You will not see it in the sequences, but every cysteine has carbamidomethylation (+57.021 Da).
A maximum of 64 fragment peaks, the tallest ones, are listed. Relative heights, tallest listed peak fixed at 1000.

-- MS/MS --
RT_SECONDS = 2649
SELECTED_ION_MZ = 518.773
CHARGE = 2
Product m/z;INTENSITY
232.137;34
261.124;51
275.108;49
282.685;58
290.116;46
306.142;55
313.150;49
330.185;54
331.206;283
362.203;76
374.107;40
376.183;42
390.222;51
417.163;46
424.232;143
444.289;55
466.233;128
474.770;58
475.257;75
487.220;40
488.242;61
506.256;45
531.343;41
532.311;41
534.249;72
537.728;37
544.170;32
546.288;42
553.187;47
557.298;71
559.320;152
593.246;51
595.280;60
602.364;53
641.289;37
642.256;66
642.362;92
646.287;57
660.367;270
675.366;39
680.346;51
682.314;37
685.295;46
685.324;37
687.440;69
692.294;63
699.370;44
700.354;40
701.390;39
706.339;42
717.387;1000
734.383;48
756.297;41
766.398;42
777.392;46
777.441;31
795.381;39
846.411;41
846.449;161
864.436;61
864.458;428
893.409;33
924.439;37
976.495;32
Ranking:
1) ATFGTDIVGR (0.99)
Elemental formula: C45H73N13O15
Bond coverage: 7 of 9
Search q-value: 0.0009
Protein: Proline-specific endopeptidase (Fjoh_2556, A5FGU1)
Location: 142-151
Precursor neutral mass: 1035.531 Da
Peptide ends: one end was not made by the enzyme
Fragment matches:
232.137 → y2
331.206 → y3
444.289 → y4
559.320 → y5
660.367 → y6
717.387 → y7
864.458 → y8
593.246 → b6
706.339 → b7
642.362 → y6-H2O
699.370 → y7-H2O
700.354 → y7-NH3
846.449 → y8-H2O
306.142 → int(TFG)

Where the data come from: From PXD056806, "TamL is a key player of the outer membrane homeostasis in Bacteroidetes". The specimen is from Flavobacterium johnsoniae. Experimental condition: medium: CYE medium. The digestion used trypsin. Measurements were performed with timsTOF Pro as the instrument.